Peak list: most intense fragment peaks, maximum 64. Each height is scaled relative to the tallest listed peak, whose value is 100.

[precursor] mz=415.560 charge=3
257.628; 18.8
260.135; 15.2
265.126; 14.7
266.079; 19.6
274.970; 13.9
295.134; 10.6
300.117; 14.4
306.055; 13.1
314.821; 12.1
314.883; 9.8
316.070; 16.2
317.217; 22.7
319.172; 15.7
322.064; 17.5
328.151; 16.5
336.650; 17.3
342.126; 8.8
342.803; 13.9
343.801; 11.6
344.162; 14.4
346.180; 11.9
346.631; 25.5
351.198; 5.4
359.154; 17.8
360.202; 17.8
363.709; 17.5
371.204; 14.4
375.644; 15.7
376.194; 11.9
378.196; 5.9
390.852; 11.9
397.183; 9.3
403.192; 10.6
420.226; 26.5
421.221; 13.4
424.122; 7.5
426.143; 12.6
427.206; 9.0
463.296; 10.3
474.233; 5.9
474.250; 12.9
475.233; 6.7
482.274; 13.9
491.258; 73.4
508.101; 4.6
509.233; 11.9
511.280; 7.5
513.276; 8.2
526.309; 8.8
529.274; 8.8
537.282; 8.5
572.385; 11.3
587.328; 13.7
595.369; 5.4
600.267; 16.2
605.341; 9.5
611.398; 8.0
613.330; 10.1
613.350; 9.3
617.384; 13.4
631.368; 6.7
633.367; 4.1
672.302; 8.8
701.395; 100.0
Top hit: DKDGKPLATGSR (90%)
Mods: none
Theoretical neutral mass: 1243.6521 Da
Protein: Lipoprotein (BruAb1_1786, Q57B81)
Species: Brucella abortus
Explained peaks: 319.172 is y3+, 342.126 is b3-NH3+, 351.198 is y7++, 359.154 is b3+, 403.192 is y4-NH3+, 420.226 is y4+, 474.233 is y5-NH3+, 491.258 is y5+, 701.395 is y7+

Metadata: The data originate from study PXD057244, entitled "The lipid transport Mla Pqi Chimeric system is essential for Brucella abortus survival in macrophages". Sample organism: Brucella abortus. Conditions of this sample: material: cell lysate; extract: Strep-tag affinity pull-down of MpcA (MagStrep XT beads). Digested with trypsin. What were the spectra measured on? timsTOF Pro.